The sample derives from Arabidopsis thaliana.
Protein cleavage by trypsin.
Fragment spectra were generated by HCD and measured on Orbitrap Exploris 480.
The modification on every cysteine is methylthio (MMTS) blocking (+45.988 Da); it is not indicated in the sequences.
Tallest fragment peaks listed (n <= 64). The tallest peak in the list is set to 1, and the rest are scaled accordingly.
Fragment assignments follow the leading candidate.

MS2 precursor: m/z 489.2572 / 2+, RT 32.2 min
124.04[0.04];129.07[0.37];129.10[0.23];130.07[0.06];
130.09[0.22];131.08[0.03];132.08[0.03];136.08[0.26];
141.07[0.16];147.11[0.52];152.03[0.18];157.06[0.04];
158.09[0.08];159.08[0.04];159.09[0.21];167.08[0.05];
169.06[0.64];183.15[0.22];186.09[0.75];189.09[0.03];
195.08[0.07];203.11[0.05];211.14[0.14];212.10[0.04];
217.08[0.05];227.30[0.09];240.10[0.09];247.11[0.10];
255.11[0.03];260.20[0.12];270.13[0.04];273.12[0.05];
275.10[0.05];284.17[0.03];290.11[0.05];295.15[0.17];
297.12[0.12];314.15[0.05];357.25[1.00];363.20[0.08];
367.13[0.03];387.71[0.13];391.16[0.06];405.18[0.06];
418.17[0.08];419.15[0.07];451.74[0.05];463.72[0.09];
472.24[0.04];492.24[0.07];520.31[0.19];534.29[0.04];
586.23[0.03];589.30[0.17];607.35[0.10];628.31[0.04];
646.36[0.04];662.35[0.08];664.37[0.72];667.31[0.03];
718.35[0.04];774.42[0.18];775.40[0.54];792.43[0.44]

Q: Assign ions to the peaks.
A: 147.11 [y1], 260.20 [y2], 357.25 [y3], 520.31 [y4], 607.35 [y5], 664.37 [y6], 792.43 [y7], 186.09 [b2], 314.15 [b3], 129.10 [y1-H2O], 130.09 [y1-NH3], 646.36 [y6-H2O], 774.42 [y7-H2O], 775.40 [y7-NH3], 387.71 [y7-H2O^2+], 451.74 [y8-H2O^2+], 169.06 [b2-NH3], 297.12 [b3-NH3], 158.09 [a2], 183.15 [PI-CO internal], 211.14 [PI internal], 255.11 [QGS-H2O internal], 273.12 [QGS internal], 405.18 [GSYP internal], 136.08 [imm. Y]

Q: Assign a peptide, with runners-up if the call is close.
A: GQQGSYPIK
How sure: 99%

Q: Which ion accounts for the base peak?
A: m/z: 357.25 | Ion: y3 | Description: the last 3 residues (PIK), charge 1+

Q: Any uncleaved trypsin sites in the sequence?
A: Zero missed sites.

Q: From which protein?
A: Translocon Sec61/SecY plug domain-containing protein (AN1_LOCUS2975, A0A654EF34), residues 277 to 285 (not unique: other genes encoding it, 5).